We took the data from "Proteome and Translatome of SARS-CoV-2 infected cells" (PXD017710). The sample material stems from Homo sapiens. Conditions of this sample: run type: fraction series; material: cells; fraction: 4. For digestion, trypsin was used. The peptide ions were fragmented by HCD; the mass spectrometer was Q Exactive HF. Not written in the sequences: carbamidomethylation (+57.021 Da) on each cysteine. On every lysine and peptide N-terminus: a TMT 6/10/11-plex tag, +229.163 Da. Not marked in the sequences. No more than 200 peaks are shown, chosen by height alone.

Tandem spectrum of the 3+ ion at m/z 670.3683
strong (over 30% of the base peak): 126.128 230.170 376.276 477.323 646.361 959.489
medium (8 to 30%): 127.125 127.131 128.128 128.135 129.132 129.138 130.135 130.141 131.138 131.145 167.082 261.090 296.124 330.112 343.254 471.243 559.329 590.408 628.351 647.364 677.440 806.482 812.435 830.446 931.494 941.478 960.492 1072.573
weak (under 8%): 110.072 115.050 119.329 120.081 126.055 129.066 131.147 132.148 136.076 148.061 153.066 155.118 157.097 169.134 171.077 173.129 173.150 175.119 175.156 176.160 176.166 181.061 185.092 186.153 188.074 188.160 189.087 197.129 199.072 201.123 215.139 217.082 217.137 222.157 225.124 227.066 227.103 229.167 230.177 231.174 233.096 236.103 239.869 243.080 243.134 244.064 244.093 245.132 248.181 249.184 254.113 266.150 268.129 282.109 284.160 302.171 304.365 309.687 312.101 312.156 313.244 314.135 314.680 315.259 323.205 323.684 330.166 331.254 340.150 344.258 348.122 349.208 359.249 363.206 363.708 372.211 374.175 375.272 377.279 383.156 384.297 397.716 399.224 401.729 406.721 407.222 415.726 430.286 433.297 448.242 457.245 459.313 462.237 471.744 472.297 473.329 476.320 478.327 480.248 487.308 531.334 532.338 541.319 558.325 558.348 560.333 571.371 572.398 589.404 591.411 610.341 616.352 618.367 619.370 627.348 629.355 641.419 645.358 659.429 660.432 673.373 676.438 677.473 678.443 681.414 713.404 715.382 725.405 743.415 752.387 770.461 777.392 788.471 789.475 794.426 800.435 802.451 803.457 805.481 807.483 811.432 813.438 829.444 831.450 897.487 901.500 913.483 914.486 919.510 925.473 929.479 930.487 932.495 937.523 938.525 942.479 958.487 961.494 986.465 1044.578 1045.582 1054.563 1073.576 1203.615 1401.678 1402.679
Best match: ISESPSEIMESLTK [very high, 99%]
PTMs: only the fixed ones
Molecular formula: C81[13C]8H151N17[15N]2O30S
Precursor mass error: +1.3 ppm
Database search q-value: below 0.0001
Protein: E3 ubiquitin-protein ligase HUWE1 (HUWE1, Q7Z6Z7)
Location: 232-245
Peak identities:
376.276	y1
477.323	y2
590.408	y3
677.440	y4
806.482	y5
937.523	y6
343.254	b1
430.286	b2
559.329	b3
646.361	b4
743.415	b5
830.446	b6
959.489	b7
1072.573	b8
1203.615	b9
359.249	y1-NH3
459.313	y2-H2O
572.398	y3-H2O
659.429	y4-H2O
788.471	y5-H2O
919.510	y6-H2O
541.319	b3-H2O
628.351	b4-H2O
725.405	b5-H2O
812.435	b6-H2O
941.478	b7-H2O
1054.563	b8-H2O
1401.678	b11-H2O
315.259	a1
531.334	a3
618.367	a4
802.451	a6
931.494	a7
1044.578	a8
157.097	int. SP-CO
167.082	int. SP-H2O
173.129	int. SL-CO
185.092	int. SP
189.087	int. SE-CO
197.129	int. LT-H2O
199.072	int. SE-H2O
201.123	int. SL
215.139	int. LT
217.082	int. SE
217.137	int. IM-CO
225.124	int. EI-H2O
233.096	int. ME-CO
243.080	int. ME-H2O
243.134	int. EI
245.132	int. IM
261.090	int. ME
284.160	int. SLT-H2O
296.124	int. ESP-H2O
302.171	int. SLT
312.156	int. SEI-H2O
314.135	int. ESP
330.112	int. MES-H2O
330.166	int. SEI
348.122	int. MES
374.175	int. EIM
230.170	tag ion
126.128	tag reporter
127.125	tag reporter
127.131	tag reporter
128.128	tag reporter
128.135	tag reporter
129.132	tag reporter
129.138	tag reporter
130.135	tag reporter
130.141	tag reporter
131.138	tag reporter
131.145	tag reporter
131.147	tag reporter
132.148	tag reporter iso1
231.174	tag ion iso1
344.258	b1 iso1
377.279	y1 iso1
478.327	y2 iso1
532.338	a3 iso1
560.333	b3 iso1
591.411	y3 iso1
619.370	a4 iso1
629.355	b4-H2O iso1
647.364	b4 iso1
660.432	y4-H2O iso1
678.443	y4 iso1
789.475	y5-H2O iso1
803.457	a6 iso1
807.483	y5 iso1
813.438	b6-H2O iso1
831.450	b6 iso1
932.495	a7 iso1
938.525	y6 iso1
942.479	b7-H2O iso1
960.492	b7 iso1
961.494	b7 iso2
1045.582	a8 iso1
1073.576	b8 iso1
1402.679	b11-H2O iso1